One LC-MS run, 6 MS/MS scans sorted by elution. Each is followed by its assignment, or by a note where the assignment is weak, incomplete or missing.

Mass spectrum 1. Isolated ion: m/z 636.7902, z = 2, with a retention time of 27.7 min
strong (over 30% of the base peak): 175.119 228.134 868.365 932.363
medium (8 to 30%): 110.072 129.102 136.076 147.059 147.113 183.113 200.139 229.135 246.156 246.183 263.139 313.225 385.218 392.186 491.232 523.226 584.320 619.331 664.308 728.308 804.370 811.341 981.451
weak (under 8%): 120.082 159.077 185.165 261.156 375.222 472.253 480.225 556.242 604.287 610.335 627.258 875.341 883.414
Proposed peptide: AGVIGM[+15.9949]TM[+31.9898]SMAR [possible, 50%]; alternatively AGVIGM[+15.9949]TMSM[+31.9898]AR [possible, 40%]
Positional isomers that this scan does not fully resolve.
Peaks accounted for for the first candidate:
  175.119 y1
  246.156 y2
  627.258 y5
  728.308 y6
  875.341 y7
  932.363 y8
  523.226 y9++
  228.134 b3
  811.341 y7-CH4SO
  868.365 y8-CH4SO
  981.451 y9-CH4SO
  491.232 y9-CH4SO++
  200.139 a3

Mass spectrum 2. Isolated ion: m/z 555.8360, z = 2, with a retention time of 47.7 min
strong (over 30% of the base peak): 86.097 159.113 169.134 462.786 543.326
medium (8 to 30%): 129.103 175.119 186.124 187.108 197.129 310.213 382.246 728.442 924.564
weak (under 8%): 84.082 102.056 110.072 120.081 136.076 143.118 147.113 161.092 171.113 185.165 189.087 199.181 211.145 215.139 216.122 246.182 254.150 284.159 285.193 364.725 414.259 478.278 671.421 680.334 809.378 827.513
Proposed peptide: SVPVGKPTLGR [confident, 99%]
PTMs: none | Error: +1.6 ppm | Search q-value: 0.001 | Residues the ladder does not order: S1-V2, P7-G10
Peaks accounted for:
  175.119 y1
  543.326 y5
  671.421 y6
  728.442 y7
  364.725 y7++
  827.513 y8
  414.259 y8++
  924.564 y9
  462.786 y9++
  187.108 b2
  284.159 b3
  159.113 a2
  143.118 internal-LG-CO
  169.134 internal-VP-CO
  171.113 internal-LG
  186.124 internal-GK
  197.129 internal-VP
  215.139 internal-TL
  254.150 internal-PVG
  285.193 internal-VGK
  382.246 internal-PVGK
  84.082 imm K-NH3
  86.097 imm L/I

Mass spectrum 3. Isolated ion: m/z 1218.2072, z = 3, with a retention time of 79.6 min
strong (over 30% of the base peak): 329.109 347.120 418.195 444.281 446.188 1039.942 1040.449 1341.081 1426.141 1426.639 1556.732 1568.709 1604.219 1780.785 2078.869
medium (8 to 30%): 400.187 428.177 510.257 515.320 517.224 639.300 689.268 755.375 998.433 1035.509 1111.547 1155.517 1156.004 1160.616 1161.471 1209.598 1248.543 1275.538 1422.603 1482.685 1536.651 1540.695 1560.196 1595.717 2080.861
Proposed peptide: SDSGVAGDIGLGQGEGRW[+15.9949]NPFNFNYTEEEYAEK [likely, 65%]; alternatively something unlisted [unlikely, 35%]
Peaks accounted for:
  510.257 y4
  639.300 y5
  998.433 y8
  1275.538 y10
  1422.603 y11
  1536.651 y12
  1780.785 y14
  1155.517 y18++
  1248.543 y20++
  1341.081 y22++
  1426.141 y24++
  1482.685 y25++
  1568.709 y27++
  1604.219 y28++
  347.120 b4
  446.188 b5
  517.224 b6
  689.268 b8
  1556.732 b17
  2078.869 y16-H2O
  1039.942 y16-H2O++
  1040.449 y16-NH3++
  1560.196 y27-NH3++
  1595.717 y28-NH3++
  329.109 b4-H2O
  428.177 b5-H2O
  418.195 a5
  1426.639 y24++ M+1

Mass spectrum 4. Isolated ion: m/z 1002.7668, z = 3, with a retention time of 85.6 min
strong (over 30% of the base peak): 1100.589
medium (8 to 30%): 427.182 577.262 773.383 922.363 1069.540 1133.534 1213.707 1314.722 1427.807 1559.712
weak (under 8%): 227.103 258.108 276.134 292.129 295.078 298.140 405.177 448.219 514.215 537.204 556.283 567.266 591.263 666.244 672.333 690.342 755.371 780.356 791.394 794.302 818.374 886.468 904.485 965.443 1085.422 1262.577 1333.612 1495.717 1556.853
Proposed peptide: M[+31.9898]MLEEQQYQFSPEAEPAFFDYVM[+15.9949]K [possible, 50%]; alternatively MM[+31.9898]LEEQQYQFSPEAEPAFFDYVM[+15.9949]K [possible, 40%]
Positional isomers that this scan does not fully resolve.
Peaks accounted for for the first candidate:
  556.283 y4
  818.374 y6
  965.443 y7
  1133.534 y9
  567.266 y9++
  1262.577 y10
  1333.612 y11
  1559.712 y13
  780.356 y13++
  295.078 b2
  537.204 b4
  666.244 b5
  794.302 b6
  922.363 b7
  1085.422 b8
  1069.540 y9-CH4SO
  1495.717 y13-CH4SO
  298.140 internal-PEA
  427.182 internal-PEAE

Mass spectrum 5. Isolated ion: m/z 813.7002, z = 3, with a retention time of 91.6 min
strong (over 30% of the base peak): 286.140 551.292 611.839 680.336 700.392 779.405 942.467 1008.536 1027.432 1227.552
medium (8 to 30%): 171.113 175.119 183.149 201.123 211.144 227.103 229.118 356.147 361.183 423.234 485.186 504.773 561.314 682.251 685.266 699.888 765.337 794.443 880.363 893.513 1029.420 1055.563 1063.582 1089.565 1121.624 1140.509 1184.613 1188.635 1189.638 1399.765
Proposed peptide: GFC[+71.0371]GTYPEEEAELYVEQFTR [unlikely, 30%]; alternatively something unlisted [likely, 70%]
Peaks accounted for:
  175.119 y1
  423.234 y3
  551.292 y4
  680.336 y5
  779.405 y6
  942.467 y7
  1055.563 y8
  356.147 internal-PEE
  485.186 internal-PEEE
  685.266 internal-PEEEAE

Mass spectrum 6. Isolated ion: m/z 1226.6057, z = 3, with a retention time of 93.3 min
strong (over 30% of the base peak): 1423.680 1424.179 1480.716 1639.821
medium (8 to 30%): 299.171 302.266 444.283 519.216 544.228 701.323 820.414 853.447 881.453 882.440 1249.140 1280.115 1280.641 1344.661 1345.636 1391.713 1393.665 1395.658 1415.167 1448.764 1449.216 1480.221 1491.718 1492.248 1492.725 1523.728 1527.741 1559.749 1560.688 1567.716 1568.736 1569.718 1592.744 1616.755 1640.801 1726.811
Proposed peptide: INAFDASIGTESC[+57.0215]VM[+15.9949]SFIVQR[+14.0157]PITEPGFYLER [unlikely, 20%]; alternatively INAFDASIGTESC[+57.0215]VM[+15.9949]SFIVQRPITE[+14.0157]PGFYLER [unlikely, 15%]; alternatively something unlisted [likely, 65%]
Positional isomers that this scan does not fully resolve.
Peaks accounted for for the first candidate:
  881.453 y7
  1280.115 y21++
  1344.661 y22++
  1423.680 y24++
  1480.221 y25++
  1523.728 y26++
  1616.755 y28++
  299.171 b3
  1415.167 y24-NH3++
  544.228 b5-NH3
  701.323 b7-H2O
  1424.179 y24++ M+1
  1480.716 y25++ M+1

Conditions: Source organism: Ectocarpus siliculosus. Recorded for this sample: strain: Ec32; material: histones from isolated nuclei; extract: acid-extracted histones, SDS-PAGE gel band, protease digest. Digestion enzyme: trypsin. How were the spectra acquired? On Q Exactive HF-X, using HCD.